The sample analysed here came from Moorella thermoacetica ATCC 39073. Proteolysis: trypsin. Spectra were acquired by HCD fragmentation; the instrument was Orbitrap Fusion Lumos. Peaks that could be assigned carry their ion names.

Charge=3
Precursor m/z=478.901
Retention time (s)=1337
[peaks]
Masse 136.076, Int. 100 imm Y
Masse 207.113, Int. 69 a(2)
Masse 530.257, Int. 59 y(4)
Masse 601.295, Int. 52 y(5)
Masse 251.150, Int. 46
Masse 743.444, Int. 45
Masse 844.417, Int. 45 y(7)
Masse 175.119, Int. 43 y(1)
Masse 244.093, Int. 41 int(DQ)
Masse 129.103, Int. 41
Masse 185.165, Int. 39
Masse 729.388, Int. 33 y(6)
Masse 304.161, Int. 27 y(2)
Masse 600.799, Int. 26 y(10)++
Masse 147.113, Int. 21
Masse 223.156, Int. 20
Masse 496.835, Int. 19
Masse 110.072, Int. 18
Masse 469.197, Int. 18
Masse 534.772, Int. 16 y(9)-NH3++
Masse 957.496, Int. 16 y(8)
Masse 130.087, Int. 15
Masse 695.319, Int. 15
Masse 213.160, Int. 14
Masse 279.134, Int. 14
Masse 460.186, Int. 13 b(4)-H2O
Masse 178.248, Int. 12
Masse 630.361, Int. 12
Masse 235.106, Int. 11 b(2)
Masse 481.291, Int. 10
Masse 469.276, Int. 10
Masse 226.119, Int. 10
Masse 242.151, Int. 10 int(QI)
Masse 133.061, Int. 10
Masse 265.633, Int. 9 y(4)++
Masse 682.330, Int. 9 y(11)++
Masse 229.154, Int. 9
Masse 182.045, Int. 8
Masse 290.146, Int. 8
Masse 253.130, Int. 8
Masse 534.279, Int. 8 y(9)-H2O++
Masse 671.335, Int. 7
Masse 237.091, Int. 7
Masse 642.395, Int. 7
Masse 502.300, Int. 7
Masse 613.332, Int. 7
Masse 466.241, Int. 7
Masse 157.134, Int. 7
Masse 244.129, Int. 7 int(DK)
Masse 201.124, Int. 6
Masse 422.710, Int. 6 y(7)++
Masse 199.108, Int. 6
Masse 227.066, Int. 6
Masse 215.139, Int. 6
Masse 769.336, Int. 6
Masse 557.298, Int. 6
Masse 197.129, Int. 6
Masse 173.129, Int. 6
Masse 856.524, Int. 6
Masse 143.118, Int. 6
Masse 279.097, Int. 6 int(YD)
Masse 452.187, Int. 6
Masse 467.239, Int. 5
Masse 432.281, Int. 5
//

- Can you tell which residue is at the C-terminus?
  Arginine, written R.

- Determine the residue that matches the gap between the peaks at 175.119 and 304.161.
  gap=129.042; residue=glutamate (E); residue mass=129.043

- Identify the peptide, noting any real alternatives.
  1. AYDQIDKAPEER | 99%

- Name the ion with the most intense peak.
  The annotation at m/z 136.076 is imm Y, which stands for the immonium ion of tyrosine.

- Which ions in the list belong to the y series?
  y1, y2, y4, y5, y6, y7, y8, y10 and y11.